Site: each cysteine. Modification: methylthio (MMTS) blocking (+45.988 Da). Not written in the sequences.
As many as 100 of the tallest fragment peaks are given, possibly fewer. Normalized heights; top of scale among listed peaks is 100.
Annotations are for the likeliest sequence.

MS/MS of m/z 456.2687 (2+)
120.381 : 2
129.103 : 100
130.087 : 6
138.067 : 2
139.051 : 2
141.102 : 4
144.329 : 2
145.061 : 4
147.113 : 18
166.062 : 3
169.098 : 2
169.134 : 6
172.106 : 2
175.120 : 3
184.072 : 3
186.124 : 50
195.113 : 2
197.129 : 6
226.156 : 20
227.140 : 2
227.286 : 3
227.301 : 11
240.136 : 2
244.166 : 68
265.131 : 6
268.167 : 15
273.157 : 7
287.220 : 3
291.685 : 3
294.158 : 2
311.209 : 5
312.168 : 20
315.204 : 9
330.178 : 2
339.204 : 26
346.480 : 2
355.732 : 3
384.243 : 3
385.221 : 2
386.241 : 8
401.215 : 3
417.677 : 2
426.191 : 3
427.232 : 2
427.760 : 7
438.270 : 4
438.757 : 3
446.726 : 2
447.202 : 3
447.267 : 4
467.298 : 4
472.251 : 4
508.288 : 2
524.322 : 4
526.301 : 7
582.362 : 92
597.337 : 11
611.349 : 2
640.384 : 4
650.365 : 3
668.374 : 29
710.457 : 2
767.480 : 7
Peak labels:
y1+ +K 147.11
y2+ +P 244.17
y3+ +A 315.20
y4+ +A 386.24
y6+ +PV 582.36
y6++ 291.69
y7+ +K 710.46
y7++ 355.73
y8+ +G 767.48
y8++ 384.24
y9++ +S 427.76
b2+ +GS 145.06
b4+ +GK 330.18
b5+ +P 427.23
b6+ +V 526.30
b7+ +A 597.34
b8+ +A 668.37
y1-H2O+ 129.10
y1-NH3+ 130.09
y2-H2O+ 226.16
y2-NH3+ 227.14
b3-H2O+ 184.07
b4-H2O+ 312.17
b6-H2O+ 508.29
b8-H2O+ 650.37
a8+ 640.38
parent-H2O++ 447.27
int(AP-CO) 141.10
int(AP) 169.10
int(PV-CO) 169.13
int(GK) 186.12
int(PV) 197.13
int(AAP) 240.14
int(PVA) 268.17
int(SGK) 273.16
int(PVAA) 339.20
Best candidate: GSGKPVAAPK 0.99
Mods: none
Mass error: -0.8 ppm
Explained intensity: 87%
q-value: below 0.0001
Order not shown by the fragments: none

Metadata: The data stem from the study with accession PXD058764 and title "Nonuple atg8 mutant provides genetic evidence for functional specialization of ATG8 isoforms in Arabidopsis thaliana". The sample material stems from Arabidopsis thaliana. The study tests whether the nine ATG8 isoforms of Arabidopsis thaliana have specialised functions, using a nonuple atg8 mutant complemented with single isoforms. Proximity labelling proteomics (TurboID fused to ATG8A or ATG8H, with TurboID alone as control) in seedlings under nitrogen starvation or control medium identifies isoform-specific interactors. Experimental condition: strain: Col-0; material: seedlings, 7-day-old; extract: streptavidin pull-down of biotinylated proteins, on-bead trypsin digest. The protease here was trypsin. Fragmentation: HCD; instrument: Orbitrap Exploris 480.